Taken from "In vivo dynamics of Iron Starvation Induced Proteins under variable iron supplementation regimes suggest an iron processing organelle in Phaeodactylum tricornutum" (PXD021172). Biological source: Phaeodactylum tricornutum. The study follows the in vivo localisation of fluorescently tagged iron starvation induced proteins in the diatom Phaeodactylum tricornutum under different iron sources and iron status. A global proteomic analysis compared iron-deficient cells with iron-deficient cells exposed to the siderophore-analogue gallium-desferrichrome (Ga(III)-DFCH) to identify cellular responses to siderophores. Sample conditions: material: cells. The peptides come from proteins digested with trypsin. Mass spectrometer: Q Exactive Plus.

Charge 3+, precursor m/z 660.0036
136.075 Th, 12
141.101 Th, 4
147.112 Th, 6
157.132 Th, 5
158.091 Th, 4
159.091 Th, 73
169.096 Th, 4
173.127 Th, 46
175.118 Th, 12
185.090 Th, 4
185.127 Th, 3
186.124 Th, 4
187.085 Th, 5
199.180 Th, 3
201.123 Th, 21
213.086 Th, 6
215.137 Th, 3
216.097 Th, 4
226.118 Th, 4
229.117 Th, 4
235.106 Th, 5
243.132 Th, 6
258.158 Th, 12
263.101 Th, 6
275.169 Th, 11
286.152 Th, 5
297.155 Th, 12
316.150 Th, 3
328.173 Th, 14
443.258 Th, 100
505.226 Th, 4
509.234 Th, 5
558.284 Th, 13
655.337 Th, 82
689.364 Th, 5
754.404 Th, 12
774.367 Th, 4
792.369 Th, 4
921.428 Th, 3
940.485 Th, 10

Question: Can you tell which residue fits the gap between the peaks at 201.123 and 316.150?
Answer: The interval measures 115.027 and matches aspartate (D), residue mass 115.027.

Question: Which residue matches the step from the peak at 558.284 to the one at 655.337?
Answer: Taking the difference yields 97.053, in agreement with proline (P), residue mass 97.053.

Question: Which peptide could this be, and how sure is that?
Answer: TVDFLESFVWVPDPAGAK (0.99)

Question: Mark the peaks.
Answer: y1 147.112; y3 275.169; y5 443.258; y6 558.284; y7 655.337; y7^2+ 328.173; y8 754.404; y9 940.485; b2 201.123; b3 316.150; b7 792.369; b7-H2O 774.367; b8-H2O 921.428; a2 173.127; int(PA-CO) 141.101; int(PA) 169.096; int(PD-CO) 185.090; int(PD) 213.086; int(LE-CO) 215.137; int(PAG) 226.118; int(SF) 235.106; int(LE) 243.132; int(VW-CO) 258.158; int(DF) 263.101; int(VW) 286.152; int(PAGA) 297.155; int(DFLE) 505.226; int(PDPAGA) 509.234; imm. W 159.091

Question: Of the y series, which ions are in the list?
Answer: y1, y3, y5, y6, y7, y8 and y9.

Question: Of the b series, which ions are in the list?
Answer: b2, b3 and b7.